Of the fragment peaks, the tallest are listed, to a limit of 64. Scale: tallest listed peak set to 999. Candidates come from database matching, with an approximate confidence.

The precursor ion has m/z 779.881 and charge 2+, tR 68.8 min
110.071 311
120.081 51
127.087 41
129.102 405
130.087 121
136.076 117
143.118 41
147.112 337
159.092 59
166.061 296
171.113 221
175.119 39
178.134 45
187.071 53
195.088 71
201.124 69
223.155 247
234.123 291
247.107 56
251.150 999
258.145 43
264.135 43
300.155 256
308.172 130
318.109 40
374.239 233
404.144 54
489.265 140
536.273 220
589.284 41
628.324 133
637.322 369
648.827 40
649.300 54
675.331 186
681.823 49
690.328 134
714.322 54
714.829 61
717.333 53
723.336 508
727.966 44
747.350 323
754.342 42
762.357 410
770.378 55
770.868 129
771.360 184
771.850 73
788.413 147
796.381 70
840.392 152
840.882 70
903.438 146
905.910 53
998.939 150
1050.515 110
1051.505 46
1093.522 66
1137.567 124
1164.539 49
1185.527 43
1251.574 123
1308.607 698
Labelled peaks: y1 +K (147.112), y4 +GGL (374.239), y5 +D (489.265), y7 +GE (675.331), y8 +L (788.413), y9 +D (903.438), y10 +F (1050.515), y12 +NS (1251.574), y13 +G (1308.607), y14++ +H (723.336), b2 +LH (251.150), b3 +G (308.172), b11 (1185.527), y1-H2O (129.102), y1-NH3 (130.087), y14-NH3++ (714.829), a2 (223.155), parent-H2O++ (770.868), parent-NH3++ (771.360), int. LG-CO (143.118), int. LG (171.113), int. GE (187.071), int. HG (195.088), int. LGE (300.155), imm. H (110.071), imm. F (120.081)
Putative IDs:
  LHGNSFDLGEDGGLK: secure, 99%
Theoretical neutral mass: 1557.7423 Da; Share of listed intensity explained: 59%; Bond coverage: 10 of 14; Order not shown by the fragments: N4-S5, G9-E10, G12-L14

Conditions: Species: Homo sapiens. The sample: strain: LoVo. Frag. method: HCD.